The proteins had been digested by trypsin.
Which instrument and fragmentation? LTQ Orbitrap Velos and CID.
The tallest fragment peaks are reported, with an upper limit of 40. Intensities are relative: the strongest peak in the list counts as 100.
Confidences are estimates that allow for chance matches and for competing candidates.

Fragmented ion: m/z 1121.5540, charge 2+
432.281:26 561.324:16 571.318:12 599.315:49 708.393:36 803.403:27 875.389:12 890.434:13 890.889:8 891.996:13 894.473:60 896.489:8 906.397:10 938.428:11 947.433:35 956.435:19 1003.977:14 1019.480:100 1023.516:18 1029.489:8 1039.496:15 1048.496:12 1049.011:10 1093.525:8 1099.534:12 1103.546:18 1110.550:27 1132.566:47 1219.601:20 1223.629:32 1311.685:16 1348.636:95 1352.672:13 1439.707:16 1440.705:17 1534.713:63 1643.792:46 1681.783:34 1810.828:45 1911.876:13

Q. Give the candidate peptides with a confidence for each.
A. IAREEGFSEISEWFETLAK
Match probability: 99%
Competing matches: none found

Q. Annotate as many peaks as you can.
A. y(4) (432.281), y(5) (561.324), a(5) (571.318), b(5) (599.315), y(6) (708.393), b(7) (803.403), b(8) (890.434), y(7) (894.473), b(16)-H2O(2+) (947.433), b(16)(2+) (956.435), b(17)-H2O(2+) (1003.977), b(9) (1019.480), y(8) (1023.516), y(17)(2+) (1029.489), b(18)-H2O(2+) (1039.496), b(18)(2+) (1048.496), y(9)-NH3 (1093.525), y(9) (1110.550), b(10) (1132.566), b(11) (1219.601), y(10) (1223.629), b(12) (1348.636), y(11) (1352.672), y(12) (1439.707), y(12) iso1 (1440.705), b(13) (1534.713), y(14) (1643.792), b(14) (1681.783), b(15) (1810.828), b(16) (1911.876)

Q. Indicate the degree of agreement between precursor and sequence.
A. Taking 1121.5550 as the calculated m/z, the error equals -0.9 ppm.

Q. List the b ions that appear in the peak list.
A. b5, b7, b8, b9, b10, b11, b12, b13, b14, b15, b16 and b18.

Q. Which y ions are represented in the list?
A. y4, y5, y6, y7, y8, y9, y10, y11, y12, y14 and y17.

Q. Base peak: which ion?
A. The signal at m/z 1019.480 corresponds to b(9), namely the first 9 residues (IAREEGFSE), charge 1+.